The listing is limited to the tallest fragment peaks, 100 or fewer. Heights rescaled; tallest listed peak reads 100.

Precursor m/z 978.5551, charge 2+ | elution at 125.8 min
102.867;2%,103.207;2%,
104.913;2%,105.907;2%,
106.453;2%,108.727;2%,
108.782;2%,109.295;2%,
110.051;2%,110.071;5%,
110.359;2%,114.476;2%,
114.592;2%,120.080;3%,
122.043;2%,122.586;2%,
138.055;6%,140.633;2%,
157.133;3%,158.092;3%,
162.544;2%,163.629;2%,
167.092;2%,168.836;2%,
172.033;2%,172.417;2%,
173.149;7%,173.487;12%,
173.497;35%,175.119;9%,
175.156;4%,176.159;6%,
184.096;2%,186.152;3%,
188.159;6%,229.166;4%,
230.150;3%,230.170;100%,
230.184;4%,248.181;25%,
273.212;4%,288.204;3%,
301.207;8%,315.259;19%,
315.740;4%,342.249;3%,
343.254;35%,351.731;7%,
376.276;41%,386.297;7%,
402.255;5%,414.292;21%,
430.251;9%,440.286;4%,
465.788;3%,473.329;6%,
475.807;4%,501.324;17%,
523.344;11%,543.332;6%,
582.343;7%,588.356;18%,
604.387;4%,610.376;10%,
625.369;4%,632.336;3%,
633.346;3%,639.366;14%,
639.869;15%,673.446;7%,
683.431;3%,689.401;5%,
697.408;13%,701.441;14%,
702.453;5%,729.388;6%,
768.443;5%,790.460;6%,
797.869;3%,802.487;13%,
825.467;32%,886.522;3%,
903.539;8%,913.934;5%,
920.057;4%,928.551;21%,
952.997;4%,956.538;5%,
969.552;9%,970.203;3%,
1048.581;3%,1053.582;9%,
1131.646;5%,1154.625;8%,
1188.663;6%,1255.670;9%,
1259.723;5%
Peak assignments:
- F immonium, 120.080
- tag ion, 230.170
- a1, 315.259
- b1, 343.254
- y1, 376.276
- a2, 386.297
- b2, 414.292
- a3, 473.329
- b3, 501.324
- y2, 523.344
- b4, 588.356
- y3, 610.376
- a5, 673.446
- b5-H2O, 683.431
- y4, 697.408
- b5, 701.441
- y5, 768.443
- b6, 802.487
- y6, 825.467
- b7, 903.539
- precursor-H2O(2+), 969.552
- y7, 1053.582
- b8, 1131.646
- y8, 1154.625
- b9, 1188.663
- y9, 1255.670
Shortlist: {"(+229.16)-LASSLTTK(+100.02)GASSFK(+229.16)": "90%"}
Modifications: a TMT 6/10/11-plex tag on the N-terminus, succinylation on K8 and a TMT 6/10/11-plex tag on K14; Molecular formula: C81[13C]8H148N18[15N]2O28; Monoisotopic mass: 1955.0981 Da; Error: -1.3 ppm; Share of listed intensity explained: 54%; Order taken from the database: none

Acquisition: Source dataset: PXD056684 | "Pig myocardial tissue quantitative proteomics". Derived from Sus scrofa domesticus. Conditions of this sample: strain: Large White; material: myocardial tissue. The proteins were cleaved with trypsin. Data were collected with HCD fragmentation on Orbitrap Fusion.